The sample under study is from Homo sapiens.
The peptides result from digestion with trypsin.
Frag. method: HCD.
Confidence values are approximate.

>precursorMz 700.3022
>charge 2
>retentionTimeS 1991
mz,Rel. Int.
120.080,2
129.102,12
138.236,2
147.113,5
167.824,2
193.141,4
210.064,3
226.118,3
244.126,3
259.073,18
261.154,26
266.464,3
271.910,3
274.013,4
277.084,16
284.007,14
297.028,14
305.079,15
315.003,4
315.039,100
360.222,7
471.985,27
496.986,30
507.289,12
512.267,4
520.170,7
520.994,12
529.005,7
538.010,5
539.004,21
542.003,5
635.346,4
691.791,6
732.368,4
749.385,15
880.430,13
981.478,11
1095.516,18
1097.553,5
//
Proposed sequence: [+43.0058]-TC[+57.0215]NTMNQFVNK
Conf.: 0.90
Mods: carbamylation on the N-terminus and carbamidomethylation on C2; Elemental formula: C56H90N18O20S2; Error: -8.7 ppm; Taxon: Homo sapiens; Observed mass: 1398.590 Da; Stretches of unproven order: T1-C2
Identified fragments:
147.113	y(1) +K
261.154	y(2) +N
360.222	y(3) +V
507.289	y(4) +F
635.346	y(5) +Q
749.385	y(6) +N
880.430	y(7) +M
981.478	y(8) +T
1095.516	y(9) +N
129.102	y(1)-H2O
244.126	y(2)-NH3
732.368	y(6)-NH3
691.791	p-NH3++
120.080	immonium F